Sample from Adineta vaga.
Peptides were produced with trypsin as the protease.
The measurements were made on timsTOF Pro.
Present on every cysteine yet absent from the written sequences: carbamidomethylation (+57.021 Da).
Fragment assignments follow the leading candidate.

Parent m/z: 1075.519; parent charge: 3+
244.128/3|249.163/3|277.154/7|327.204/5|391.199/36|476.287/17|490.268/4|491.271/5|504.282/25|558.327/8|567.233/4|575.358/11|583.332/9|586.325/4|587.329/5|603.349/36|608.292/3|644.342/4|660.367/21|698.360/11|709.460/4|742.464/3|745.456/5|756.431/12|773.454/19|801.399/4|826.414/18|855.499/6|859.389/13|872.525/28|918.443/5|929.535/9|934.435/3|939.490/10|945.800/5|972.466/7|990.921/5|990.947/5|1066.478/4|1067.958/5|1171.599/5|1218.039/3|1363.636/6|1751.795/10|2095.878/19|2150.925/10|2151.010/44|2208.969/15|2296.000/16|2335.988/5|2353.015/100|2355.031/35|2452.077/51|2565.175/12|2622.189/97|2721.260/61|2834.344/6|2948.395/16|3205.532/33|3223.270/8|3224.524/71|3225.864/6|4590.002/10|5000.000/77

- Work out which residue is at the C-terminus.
  Arginine, written R.

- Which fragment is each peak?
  [(244.128, "internal-VGS"), (249.163, "a2"), (277.154, "b2"), (327.204, "internal-NIV"), (391.199, "b3"), (476.287, "a4"), (504.282, "b4"), (575.358, "a5"), (583.332, "y5"), (586.325, "b5-NH3"), (603.349, "b5"), (660.367, "b6"), (698.360, "y6"), (745.456, "a7"), (756.431, "b7-NH3"), (773.454, "b7"), (826.414, "y8"), (855.499, "b8-NH3"), (872.525, "b8"), (929.535, "b9"), (939.490, "y9"), (990.921, "y18 2+"), (1171.599, "y11"), (1218.039, "y23-NH3 2+"), (1751.795, "y16"), (2095.878, "y19"), (2208.969, "y20"), (2296.000, "y21"), (2335.988, "y22-NH3"), (2353.015, "y22"), (2452.077, "y23"), (2565.175, "y24"), (2622.189, "y25"), (2721.260, "y26"), (2834.344, "y27"), (2948.395, "y28"), (3224.524, "precursor")]

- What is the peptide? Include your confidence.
  YLNIVGLVGSIDNDFCGTDMTIGADSALHR
Chance of being right: 99%

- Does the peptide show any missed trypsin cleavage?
  It has none.

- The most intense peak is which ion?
  That's y22 at m/z 2353.015, in other words the last 22 residues (GSIDNDFCGTDMTIGADSALHR), charge 1+.

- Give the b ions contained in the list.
  b2, b3, b4, b5, b6, b7, b8 and b9.

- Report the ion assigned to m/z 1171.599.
  m/z 1171.599: y11, the last 11 residues (MTIGADSALHR), charge 1+.